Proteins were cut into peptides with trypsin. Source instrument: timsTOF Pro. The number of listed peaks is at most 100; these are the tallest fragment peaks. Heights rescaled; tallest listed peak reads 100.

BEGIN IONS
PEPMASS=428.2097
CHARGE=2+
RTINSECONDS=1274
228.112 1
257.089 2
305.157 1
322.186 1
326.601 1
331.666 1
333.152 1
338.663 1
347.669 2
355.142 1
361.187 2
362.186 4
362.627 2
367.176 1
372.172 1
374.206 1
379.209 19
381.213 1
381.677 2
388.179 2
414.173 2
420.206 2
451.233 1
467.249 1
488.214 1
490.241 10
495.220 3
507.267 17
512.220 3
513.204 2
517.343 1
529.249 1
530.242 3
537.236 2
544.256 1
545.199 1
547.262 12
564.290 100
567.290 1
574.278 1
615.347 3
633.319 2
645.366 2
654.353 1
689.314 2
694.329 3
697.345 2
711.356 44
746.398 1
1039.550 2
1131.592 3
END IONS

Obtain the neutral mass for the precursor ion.
The expression (m/z − 1.00728) × 2 evaluates to 854.405 Da.

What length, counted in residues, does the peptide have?
8 residues in total.

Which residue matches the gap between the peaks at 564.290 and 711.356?
For a gap of 147.066, the match is phenylalanine (F), with residue mass 147.068.

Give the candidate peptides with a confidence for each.
#1 GSFGQGFR, 99%

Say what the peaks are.
y2 = 322.186 | y3 = 379.209 | y4 = 507.267 | y5 = 564.290 | y6 = 711.356 | y2-NH3 = 305.157 | y3-NH3 = 362.186 | y4-NH3 = 490.241 | y5-NH3 = 547.262 | y6-NH3 = 694.329 | y6-NH3(2+) = 347.669